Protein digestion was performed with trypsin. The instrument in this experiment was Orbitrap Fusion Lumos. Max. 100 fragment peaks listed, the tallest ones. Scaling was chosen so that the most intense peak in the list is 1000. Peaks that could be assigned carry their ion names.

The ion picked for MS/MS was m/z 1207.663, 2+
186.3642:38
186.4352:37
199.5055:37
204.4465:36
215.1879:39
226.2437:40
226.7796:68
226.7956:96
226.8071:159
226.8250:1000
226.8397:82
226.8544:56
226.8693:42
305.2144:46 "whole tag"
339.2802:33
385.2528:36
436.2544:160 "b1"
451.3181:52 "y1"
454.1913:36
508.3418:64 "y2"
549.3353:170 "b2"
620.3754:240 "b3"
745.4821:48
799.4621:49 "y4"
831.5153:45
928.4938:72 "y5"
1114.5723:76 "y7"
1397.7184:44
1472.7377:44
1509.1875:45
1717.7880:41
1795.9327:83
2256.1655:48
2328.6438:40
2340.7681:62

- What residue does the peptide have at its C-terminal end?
  Lysine, symbol K.

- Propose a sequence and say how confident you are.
  [+304.2071]-MIAPILDEIADEYQGK[+304.2071]
Confidence: firm

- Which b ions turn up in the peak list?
  b1, b2 and b3.